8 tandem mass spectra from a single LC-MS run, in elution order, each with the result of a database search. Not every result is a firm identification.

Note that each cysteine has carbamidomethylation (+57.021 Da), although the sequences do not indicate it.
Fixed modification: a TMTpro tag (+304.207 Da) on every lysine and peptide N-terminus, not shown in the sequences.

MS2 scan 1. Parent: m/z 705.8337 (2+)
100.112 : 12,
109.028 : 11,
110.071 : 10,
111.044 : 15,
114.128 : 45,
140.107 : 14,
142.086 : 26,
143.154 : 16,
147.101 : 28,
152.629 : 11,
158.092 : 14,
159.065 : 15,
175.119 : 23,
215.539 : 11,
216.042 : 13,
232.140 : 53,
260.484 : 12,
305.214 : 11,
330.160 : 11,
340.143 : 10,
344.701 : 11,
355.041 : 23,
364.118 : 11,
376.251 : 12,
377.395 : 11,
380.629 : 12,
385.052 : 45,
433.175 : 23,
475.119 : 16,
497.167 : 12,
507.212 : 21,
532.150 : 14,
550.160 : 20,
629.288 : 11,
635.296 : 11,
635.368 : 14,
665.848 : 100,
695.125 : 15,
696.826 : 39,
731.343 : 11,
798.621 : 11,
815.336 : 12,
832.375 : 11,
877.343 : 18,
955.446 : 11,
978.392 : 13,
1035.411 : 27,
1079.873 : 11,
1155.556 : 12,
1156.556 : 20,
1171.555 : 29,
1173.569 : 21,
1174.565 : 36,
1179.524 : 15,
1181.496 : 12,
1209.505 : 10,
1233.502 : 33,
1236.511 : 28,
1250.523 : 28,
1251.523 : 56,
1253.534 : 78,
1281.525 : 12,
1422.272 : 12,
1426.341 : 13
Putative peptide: AGTTATY[Phospho]EGR (confident)
PTMs: phosphorylation on Y7
Molecular formula: C50[13C]7H93N14[15N]2O23P
Backbone bonds with an ion: 6 of 9
Protein: Plakophilin-2 (PKP2, Q99959)
Labelled peaks: 158.092 -> y1-NH3; 175.119 -> y1; 216.042 -> immonium Y(ph); 232.140 -> y2; 305.214 -> cleaved tag; 376.251 -> b1; 635.368 -> b4; 696.826 -> p-H2O++; 877.343 -> y7; 978.392 -> y8; 1035.411 -> y9; 1179.524 -> b8

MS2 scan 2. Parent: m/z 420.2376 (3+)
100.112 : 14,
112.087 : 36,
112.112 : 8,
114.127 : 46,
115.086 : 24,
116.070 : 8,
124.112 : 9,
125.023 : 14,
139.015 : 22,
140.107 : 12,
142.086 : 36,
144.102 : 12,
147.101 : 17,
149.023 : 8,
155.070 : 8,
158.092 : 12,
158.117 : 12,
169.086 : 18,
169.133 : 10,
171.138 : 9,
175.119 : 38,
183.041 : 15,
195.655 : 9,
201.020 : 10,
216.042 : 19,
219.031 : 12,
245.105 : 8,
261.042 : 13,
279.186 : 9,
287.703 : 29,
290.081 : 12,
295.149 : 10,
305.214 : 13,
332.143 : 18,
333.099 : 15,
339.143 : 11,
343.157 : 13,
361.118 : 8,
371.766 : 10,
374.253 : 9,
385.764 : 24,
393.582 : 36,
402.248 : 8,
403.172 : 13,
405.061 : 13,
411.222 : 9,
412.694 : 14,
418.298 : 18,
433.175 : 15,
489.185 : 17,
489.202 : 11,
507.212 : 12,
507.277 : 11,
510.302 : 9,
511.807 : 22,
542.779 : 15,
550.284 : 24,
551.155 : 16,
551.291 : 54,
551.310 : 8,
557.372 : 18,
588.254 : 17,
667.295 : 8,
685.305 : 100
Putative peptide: LRPVY[Phospho]AR (confident)
PTMs: phosphorylation on Y5
Molecular formula: C48[13C]7H93N14[15N]2O15P
Backbone bonds with an ion: 6 of 6
Protein: Exosome complex component MTR3 (EXOSC6, Q5RKV6)
Labelled peaks: 112.087 -> immonium R-NH3; 158.092 -> y1-NH3; 175.119 -> y1; 216.042 -> immonium Y(ph); 279.186 -> b2-NH3++; 287.703 -> b2++; 305.214 -> cleaved tag; 343.157 -> y5++; 385.764 -> b4++; 412.694 -> y6-NH3++; 418.298 -> b1; 489.185 -> y3; 507.277 -> b5++; 557.372 -> b2-NH3; 588.254 -> y4; 685.305 -> y5

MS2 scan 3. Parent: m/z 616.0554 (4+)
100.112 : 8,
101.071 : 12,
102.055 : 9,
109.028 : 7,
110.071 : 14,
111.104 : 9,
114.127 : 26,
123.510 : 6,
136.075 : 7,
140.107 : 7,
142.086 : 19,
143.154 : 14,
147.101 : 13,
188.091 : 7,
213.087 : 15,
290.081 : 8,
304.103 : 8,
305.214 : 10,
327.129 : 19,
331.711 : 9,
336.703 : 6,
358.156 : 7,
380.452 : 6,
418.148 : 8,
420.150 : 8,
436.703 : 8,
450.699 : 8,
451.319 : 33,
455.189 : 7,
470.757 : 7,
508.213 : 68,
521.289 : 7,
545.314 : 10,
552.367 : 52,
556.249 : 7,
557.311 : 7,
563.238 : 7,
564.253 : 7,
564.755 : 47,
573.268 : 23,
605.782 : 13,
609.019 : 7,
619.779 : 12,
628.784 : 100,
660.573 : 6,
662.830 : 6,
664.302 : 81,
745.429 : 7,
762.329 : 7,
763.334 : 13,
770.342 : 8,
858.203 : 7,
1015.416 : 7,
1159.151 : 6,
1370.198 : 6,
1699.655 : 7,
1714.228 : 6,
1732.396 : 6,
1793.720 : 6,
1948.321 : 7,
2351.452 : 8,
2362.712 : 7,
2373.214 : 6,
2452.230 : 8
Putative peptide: SQY[Phospho]HDLQAPDNQQTK (confident)
PTMs: phosphorylation on Y3
Molecular formula: C90[13C]14H164N25[15N]4O37P
Backbone bonds with an ion: 9 of 14
Protein: SH2 domain-containing protein 4A (SH2D4A, Q9H788)
Labelled peaks: 101.071 -> immonium Q; 110.071 -> immonium H; 136.075 -> immonium Y; 213.087 -> internal PD; 305.214 -> cleaved tag; 327.129 -> internal PDN; 331.711 -> y3-H2O++; 450.699 -> b4++; 451.319 -> y1; 455.189 -> internal PDNQ; 508.213 -> b5++; 552.367 -> y2; 564.755 -> b6++; 619.779 -> b7-H2O++; 628.784 -> b7++; 664.302 -> b8++; 763.334 -> b3; 770.342 -> b10++; 1015.416 -> b5

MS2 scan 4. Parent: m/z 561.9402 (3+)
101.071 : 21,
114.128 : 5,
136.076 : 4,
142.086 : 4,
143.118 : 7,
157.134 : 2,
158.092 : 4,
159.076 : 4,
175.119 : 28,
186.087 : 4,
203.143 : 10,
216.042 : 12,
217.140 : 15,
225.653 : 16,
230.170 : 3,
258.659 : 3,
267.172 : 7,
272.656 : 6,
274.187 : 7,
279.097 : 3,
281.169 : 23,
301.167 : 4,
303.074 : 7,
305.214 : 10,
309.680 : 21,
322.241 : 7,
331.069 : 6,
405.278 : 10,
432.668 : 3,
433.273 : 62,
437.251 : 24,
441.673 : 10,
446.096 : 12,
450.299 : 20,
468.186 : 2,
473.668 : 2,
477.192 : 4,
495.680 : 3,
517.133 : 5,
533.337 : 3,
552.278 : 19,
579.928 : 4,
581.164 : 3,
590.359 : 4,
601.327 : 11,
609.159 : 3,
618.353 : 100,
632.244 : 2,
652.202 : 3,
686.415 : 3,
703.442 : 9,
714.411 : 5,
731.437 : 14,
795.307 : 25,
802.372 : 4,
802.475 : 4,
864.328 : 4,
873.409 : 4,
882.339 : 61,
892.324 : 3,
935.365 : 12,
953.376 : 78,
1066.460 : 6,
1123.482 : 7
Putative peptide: QQGLASY[Phospho]DYVR (confident)
PTMs: phosphorylation on Y7
Molecular formula: C65[13C]7H112N17[15N]2O25P
Backbone bonds with an ion: 10 of 10
Protein: Plectin (PLEC, Q15149)
Labelled peaks: 101.071 -> immonium Q; 136.076 -> immonium Y; 158.092 -> y1-NH3; 159.076 -> internal AS; 175.119 -> y1; 186.087 -> internal QG; 216.042 -> immonium Y(ph); 274.187 -> y2; 279.097 -> internal DY; 303.074 -> internal SY[Phospho]-CO; 305.214 -> cleaved tag; 331.069 -> internal SY[Phospho]; 405.278 -> a1; 432.668 -> y6-H2O++; 433.273 -> b1; 437.251 -> y3; 441.673 -> y6++; 446.096 -> internal SY[Phospho]D; 468.186 -> y7-H2O++; 477.192 -> y7++; 517.133 -> internal ASY[Phospho]D; 533.337 -> a2; 552.278 -> y4; 590.359 -> a3; 601.327 -> b3-NH3; 609.159 -> internal SY[Phospho]DY; 618.353 -> b3; 703.442 -> a4; 714.411 -> b4-NH3; 731.437 -> b4; 795.307 -> y5; 802.475 -> b5; 864.328 -> y6-H2O; 882.339 -> y6; 935.365 -> y7-H2O; 953.376 -> y7; 1066.460 -> y8; 1123.482 -> y9

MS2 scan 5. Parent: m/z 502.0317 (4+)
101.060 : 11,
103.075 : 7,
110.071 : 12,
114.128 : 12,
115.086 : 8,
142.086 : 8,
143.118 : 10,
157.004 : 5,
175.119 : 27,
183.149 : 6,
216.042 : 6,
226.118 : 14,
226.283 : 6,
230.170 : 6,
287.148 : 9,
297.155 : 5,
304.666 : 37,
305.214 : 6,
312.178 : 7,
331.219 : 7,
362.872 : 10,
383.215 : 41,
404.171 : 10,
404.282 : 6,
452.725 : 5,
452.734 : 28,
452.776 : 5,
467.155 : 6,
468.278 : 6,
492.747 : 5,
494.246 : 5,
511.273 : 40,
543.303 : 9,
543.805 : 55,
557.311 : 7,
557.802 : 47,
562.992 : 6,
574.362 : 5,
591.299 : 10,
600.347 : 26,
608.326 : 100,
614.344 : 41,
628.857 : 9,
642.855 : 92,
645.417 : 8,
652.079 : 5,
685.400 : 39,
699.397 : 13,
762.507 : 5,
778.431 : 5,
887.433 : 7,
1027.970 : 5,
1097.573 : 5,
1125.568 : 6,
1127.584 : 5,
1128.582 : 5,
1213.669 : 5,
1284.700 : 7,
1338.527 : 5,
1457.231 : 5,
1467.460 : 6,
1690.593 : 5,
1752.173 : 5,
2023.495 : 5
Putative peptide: VTRY[Phospho]PILGIPQAHR (confident)
PTMs: phosphorylation on Y4
Molecular formula: C82[13C]7H147N24[15N]2O24P
Backbone bonds with an ion: 11 of 13
Protein: Mitotic interactor and substrate of PLK1 (MISP, Q8IVT2)
Labelled peaks: 110.071 -> immonium H; 175.119 -> y1; 216.042 -> immonium Y(ph); 226.118 -> internal PQ; 297.155 -> internal PQA; 304.666 -> y5++; 305.214 -> cleaved tag; 312.178 -> y2; 331.219 -> b3++; 383.215 -> y3; 404.282 -> b1; 452.734 -> b4++; 492.747 -> b5-NH3++; 494.246 -> y4-NH3; 511.273 -> y4; 557.802 -> b6++; 591.299 -> y5-NH3; 608.326 -> y5; 614.344 -> b7++; 642.855 -> b8++; 699.397 -> b9++; 778.431 -> y7; 887.433 -> b4-NH3; 1097.573 -> b6-NH3; 1284.700 -> b8

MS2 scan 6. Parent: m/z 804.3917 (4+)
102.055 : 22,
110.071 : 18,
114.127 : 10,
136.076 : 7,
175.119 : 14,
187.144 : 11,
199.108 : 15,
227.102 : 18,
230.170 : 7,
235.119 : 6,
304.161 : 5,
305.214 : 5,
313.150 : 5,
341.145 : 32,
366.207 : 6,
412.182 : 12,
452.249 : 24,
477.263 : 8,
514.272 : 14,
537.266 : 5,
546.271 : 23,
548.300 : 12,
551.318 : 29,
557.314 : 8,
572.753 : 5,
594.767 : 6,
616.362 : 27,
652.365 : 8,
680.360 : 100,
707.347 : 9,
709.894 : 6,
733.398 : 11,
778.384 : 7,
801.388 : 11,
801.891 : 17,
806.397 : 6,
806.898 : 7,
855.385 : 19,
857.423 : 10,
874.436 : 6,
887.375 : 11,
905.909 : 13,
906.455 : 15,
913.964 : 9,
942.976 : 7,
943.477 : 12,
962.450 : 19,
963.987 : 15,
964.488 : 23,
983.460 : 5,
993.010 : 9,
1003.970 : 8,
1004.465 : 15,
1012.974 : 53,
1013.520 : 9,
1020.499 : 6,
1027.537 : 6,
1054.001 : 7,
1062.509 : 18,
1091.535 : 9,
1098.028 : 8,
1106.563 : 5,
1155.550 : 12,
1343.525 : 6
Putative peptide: M[Oxidation]VEPENAVTITPLRPEDDY[Phospho]SPRER (possible) / M[Oxidation]VEPENAVTITPLRPEDDYS[Phospho]PRER (possible)
The site of the modification is ambiguous.
Protein: Protein scribble homolog (SCRIB, Q14160)
Labelled peaks (top candidate): 102.055 -> immonium E; 136.076 -> immonium Y; 175.119 -> y1; 199.108 -> internal TP; 227.102 -> internal EP; 304.161 -> y2; 305.214 -> cleaved tag; 341.145 -> internal PEN; 412.182 -> internal PENA; 452.249 -> b1; 551.318 -> b2; 557.314 -> y4; 616.362 -> b3-CH4SO; 652.365 -> a3; 680.360 -> b3; 855.385 -> y13++; 887.375 -> y6; 905.909 -> y14++; 906.455 -> b5; 962.450 -> y15++; 1003.970 -> y16-H2O++; 1004.465 -> y16-NH3++; 1012.974 -> y16++; 1020.499 -> b6; 1027.537 -> b7-CH4SO; 1054.001 -> y17-NH3++; 1062.509 -> y17++; 1091.535 -> b7; 1098.028 -> y18++; 1343.525 -> y10

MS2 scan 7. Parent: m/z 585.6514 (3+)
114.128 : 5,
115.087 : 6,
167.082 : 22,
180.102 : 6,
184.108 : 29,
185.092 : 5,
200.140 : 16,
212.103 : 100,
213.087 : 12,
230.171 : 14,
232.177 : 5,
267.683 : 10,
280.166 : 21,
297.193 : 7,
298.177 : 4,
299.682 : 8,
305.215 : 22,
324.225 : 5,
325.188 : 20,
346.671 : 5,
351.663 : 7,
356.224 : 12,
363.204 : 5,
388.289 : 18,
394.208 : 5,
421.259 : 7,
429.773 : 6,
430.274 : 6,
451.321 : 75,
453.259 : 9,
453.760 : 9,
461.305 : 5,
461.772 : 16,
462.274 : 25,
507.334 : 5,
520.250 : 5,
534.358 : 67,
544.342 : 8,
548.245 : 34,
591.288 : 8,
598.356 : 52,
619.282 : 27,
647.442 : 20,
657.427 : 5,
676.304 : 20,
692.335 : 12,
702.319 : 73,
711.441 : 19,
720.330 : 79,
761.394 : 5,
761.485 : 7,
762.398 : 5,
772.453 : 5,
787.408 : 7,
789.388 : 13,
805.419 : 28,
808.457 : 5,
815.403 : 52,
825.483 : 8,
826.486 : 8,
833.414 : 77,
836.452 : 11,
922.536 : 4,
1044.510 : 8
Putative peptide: Y[Phospho]ATLPNIM[Oxidation]K (confident)
PTMs: phosphorylation on Y1 and oxidation on M8
Molecular formula: C64[13C]14H130N13[15N]4O23PS
Backbone bonds with an ion: 8 of 8
Protein: Electron transfer flavoprotein subunit beta (ETFB, P38117)
Labelled peaks: 184.108 -> internal PN-CO; 212.103 -> internal PN; 267.683 -> y2-CH4SO++; 299.682 -> y2++; 305.215 -> cleaved tag; 324.225 -> y3-CH4SO++; 325.188 -> internal LPN; 356.224 -> y3++; 429.773 -> y5-CH4SO++; 430.274 -> y5-CH4SO++ isotope; 451.321 -> y1; 453.259 -> y5-NH3++; 453.760 -> y5-NH3++ isotope; 461.772 -> y5++; 520.250 -> a1; 534.358 -> y2-CH4SO; 548.245 -> b1; 591.288 -> a2; 598.356 -> y2; 619.282 -> b2; 647.442 -> y3-CH4SO; 692.335 -> a3; 702.319 -> b3-H2O; 711.441 -> y3; 720.330 -> b3; 761.485 -> y4-CH4SO; 805.419 -> a4; 808.457 -> y4-NH3; 815.403 -> b4-H2O; 825.483 -> y4; 826.486 -> y4 isotope; 833.414 -> b4; 922.536 -> y5; 1044.510 -> b6

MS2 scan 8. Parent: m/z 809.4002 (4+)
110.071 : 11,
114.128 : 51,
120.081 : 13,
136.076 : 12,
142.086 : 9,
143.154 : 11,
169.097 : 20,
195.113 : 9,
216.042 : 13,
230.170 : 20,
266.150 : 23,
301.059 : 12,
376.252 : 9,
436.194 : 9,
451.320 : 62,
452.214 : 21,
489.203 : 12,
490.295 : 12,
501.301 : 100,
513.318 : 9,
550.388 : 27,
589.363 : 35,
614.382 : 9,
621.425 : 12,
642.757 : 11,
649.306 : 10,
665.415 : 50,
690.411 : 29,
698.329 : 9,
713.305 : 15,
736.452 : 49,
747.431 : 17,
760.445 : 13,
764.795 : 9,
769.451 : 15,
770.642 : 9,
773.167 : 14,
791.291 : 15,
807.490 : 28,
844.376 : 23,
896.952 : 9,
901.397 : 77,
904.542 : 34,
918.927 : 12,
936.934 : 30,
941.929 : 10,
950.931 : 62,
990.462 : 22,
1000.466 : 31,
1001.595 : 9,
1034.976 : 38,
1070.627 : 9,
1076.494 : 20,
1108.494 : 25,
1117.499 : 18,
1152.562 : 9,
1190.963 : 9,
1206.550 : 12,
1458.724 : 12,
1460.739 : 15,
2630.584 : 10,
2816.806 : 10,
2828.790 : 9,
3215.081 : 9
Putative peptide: ANVTGY[Phospho]FSPNDHNVVSM[Oxidation]PPAADVK (confident)
PTMs: phosphorylation on Y6 and oxidation on M17
Molecular formula: C127[13C]14H219N32[15N]4O46PS
Backbone bonds with an ion: 17 of 23
Protein: Rho GTPase-activating protein 32 (ARHGAP32, A7KAX9)
Labelled peaks: 110.071 -> immonium H; 120.081 -> immonium F; 136.076 -> immonium Y; 169.097 -> internal PA; 195.113 -> internal PP; 216.042 -> immonium Y(ph); 266.150 -> internal PPA; 301.059 -> internal GY[Phospho]; 376.252 -> b1; 451.320 -> y1; 452.214 -> internal PPAAD; 490.295 -> b2; 501.301 -> y7++; 550.388 -> y2; 589.363 -> b3; 665.415 -> y3; 690.411 -> b4; 736.452 -> y4; 747.431 -> b5; 807.490 -> y5; 844.376 -> b12++; 901.397 -> b13++; 904.542 -> y6; 941.929 -> b14-H2O++; 950.931 -> b14++; 990.462 -> b6; 1000.466 -> b15++; 1001.595 -> y7; 1034.976 -> b16-H2O++; 1108.494 -> b17-H2O++; 1117.499 -> b17++; 1206.550 -> b8-H2O

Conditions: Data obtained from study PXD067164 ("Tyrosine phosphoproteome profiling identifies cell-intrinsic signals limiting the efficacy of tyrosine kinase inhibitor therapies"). Derived from Homo sapiens. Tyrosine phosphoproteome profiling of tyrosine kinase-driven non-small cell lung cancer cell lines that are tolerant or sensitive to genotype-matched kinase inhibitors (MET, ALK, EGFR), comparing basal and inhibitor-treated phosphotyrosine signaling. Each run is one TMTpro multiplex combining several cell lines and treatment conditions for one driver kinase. Experimental condition: material: cultured cancer cells; medium: RPMI-1640 with 10% FBS; extract: phosphotyrosine peptide immunoprecipitation then Fe-NTA enrichment. The peptides result from digestion with trypsin. The spectra come from Orbitrap Exploris 480, and fragmentation was by HCD.